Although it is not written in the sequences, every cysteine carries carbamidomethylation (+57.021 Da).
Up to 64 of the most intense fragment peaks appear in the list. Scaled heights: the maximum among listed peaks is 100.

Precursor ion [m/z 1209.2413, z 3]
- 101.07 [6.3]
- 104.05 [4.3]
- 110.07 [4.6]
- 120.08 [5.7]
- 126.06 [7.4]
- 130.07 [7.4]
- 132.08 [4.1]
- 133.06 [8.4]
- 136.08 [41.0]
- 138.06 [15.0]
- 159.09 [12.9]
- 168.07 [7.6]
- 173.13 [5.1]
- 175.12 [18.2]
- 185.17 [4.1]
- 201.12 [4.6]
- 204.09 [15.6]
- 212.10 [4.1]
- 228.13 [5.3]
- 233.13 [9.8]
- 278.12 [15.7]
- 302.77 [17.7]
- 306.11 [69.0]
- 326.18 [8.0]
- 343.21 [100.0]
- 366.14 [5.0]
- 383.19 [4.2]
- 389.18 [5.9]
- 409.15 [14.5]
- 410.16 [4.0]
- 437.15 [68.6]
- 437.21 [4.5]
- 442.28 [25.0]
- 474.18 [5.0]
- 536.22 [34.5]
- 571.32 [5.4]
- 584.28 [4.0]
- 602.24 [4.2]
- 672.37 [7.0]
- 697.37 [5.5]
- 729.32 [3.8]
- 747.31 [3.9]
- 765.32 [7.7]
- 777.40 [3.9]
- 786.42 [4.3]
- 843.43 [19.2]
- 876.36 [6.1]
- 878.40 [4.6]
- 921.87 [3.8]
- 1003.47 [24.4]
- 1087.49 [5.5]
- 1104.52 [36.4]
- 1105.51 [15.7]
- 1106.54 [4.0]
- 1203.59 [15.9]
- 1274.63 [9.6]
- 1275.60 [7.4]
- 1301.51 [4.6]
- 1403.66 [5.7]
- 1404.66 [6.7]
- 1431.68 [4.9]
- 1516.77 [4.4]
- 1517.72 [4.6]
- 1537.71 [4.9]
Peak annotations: [(175.12, "y1"), (343.21, "y3"), (442.28, "y4"), (571.32, "y5"), (672.37, "y6"), (786.42, "y7"), (843.43, "y8"), (1003.47, "y9"), (1104.52, "y10"), (1203.59, "y11"), (1274.63, "y12"), (1403.66, "y13"), (1516.77, "y14"), (306.11, "b2"), (437.15, "b3"), (536.22, "b4"), (765.32, "b6"), (326.18, "y3-17"), (1087.49, "y10-17"), (747.31, "b6-18"), (876.36, "b7-18"), (278.12, "a2"), (409.15, "a3"), (173.13, "int VT-28"), (201.12, "int VT"), (228.13, "int VQ"), (437.21, "int IHDA"), (101.07, "imm Q"), (104.05, "imm M"), (110.07, "imm H"), (120.08, "imm F"), (136.08, "imm Y"), (1404.66, "y13 M+1")]
Sequence: [+27.9949]-NYMVQTEDQYIFIHDALLEAVTCGNTEVPAR
Confidence: highly likely
Other contenders: none found
PTMs: formylation on the N-terminus | Calculated mass: 3624.6865 Da | Error: +4.3 ppm | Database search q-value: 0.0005 | Neutral mass: 3624.702 Da | Order not fixed by the main ion series: N1-Y2, Q5-T6, E7-L17, P29-A30

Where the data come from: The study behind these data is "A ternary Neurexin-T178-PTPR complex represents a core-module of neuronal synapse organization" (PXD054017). Species listed for the study: Mus musculus and Rattus norvegicus. The protease used was trypsin. MS/MS fragmentation: HCD.